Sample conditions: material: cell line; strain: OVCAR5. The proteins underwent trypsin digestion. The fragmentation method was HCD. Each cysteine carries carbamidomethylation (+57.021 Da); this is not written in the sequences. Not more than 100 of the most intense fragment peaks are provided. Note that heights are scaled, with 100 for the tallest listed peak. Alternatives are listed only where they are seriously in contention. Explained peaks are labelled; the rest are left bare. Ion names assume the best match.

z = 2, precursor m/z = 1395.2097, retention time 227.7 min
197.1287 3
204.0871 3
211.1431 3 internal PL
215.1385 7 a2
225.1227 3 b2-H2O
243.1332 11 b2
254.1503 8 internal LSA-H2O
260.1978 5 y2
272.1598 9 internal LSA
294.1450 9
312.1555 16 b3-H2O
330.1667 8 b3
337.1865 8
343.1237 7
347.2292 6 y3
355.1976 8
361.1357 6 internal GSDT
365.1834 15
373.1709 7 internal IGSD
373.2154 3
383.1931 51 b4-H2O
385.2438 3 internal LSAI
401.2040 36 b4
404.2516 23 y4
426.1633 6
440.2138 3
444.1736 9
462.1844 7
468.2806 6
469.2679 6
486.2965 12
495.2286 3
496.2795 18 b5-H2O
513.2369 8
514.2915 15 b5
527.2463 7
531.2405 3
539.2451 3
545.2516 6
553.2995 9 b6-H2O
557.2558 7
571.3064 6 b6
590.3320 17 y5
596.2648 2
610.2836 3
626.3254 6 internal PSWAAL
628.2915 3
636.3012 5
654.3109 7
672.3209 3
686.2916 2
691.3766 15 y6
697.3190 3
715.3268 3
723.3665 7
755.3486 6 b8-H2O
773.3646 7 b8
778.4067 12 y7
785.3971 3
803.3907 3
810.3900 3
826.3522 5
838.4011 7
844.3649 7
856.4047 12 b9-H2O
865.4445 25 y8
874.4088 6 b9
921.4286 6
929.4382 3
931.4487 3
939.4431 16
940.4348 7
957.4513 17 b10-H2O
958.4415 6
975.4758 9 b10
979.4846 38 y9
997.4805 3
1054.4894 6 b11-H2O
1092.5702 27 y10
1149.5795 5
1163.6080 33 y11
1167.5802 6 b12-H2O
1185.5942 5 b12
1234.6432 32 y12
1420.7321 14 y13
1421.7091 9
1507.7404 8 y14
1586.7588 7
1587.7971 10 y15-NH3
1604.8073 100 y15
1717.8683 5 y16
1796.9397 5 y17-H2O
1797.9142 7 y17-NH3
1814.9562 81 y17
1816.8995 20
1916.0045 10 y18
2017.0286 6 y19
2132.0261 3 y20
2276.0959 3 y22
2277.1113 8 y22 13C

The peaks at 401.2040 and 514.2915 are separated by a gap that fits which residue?
The step is 113.0875; leucine or isoleucine (L/I) has residue mass 113.0841 and matches it.

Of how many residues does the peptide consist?
Length: 27 residues.

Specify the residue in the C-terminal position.
Lysine, i.e. K.

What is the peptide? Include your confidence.
ELSAIGSDTTPLPSWAALNSSTWGSLK (confidence 99%)

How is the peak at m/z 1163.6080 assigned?
m/z 1163.6080 is labelled y11, which refers to the last 11 residues (ALNSSTWGSLK), charge 1+.

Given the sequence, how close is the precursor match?
Error in ppm: +4.6 (calculated m/z 1395.2032).

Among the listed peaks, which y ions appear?
y2, y3, y4, y5, y6, y7, y8, y9, y10, y11, y12, y13, y14, y15, y16, y17, y18, y19, y20 and y22.

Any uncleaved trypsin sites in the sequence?
No, none.